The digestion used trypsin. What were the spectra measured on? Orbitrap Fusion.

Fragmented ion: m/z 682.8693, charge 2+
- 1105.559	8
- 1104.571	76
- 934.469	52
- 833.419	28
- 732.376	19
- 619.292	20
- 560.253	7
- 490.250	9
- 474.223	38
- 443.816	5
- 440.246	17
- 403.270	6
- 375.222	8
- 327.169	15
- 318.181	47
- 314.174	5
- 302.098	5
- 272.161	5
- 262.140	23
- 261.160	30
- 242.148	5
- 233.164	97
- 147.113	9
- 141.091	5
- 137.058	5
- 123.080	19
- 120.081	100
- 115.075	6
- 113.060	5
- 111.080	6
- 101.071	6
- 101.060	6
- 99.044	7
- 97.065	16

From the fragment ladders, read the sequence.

For the precursor at m/z 682.8693 in charge state 2+, the neutral mass is 1363.724 Da.

y ladder (C-terminus first), start = water + proton (19.018):
y1 147.113: +128.095 = K
y2 262.140: +115.027 = D
y3 375.222: +113.082 = L/I
y4 490.250: +115.028 = D
y5 619.292: +129.042 = E
y6 732.376: +113.084 = L/I
y7 833.419: +101.043 = T
y8 934.469: +101.050 = T
y10 1104.571: +170.102 = a gap that may be A + V, or G + L/I (this step gives no order)
Gap between the last y ion and the whole peptide (MH+): 260.16 = a gap that may be F + L/I (this step gives no order)

Take a proton (1.007) as the start and read the b series from the N-terminus:
b2 261.160: +260.153 = a gap that may be F + L/I (this step gives no order)
b3 318.181: +57.021 = G

Joining the ladders at b 318.181 and y 934.469: 113.09 = L/I

Combined: <260.153>GLTTLEDLDK. These steps give only the mass of each gap. Any L could be I.

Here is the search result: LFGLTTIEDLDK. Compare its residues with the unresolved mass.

LF accounts for the 260.153 gap (calc. 260.152).
The peptide's calculated mass is 1363.723 Da.

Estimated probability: 99%
Fragment matches:
- immonium F, 120.081
- y1, 147.113
- a2, 233.164
- b2, 261.160
- y2, 262.140
- int. GLT, 272.161
- b3, 318.181
- y3, 375.222
- y4, 490.250
- y5, 619.292
- y6, 732.376
- y7, 833.419
- y8, 934.469
- y10, 1104.571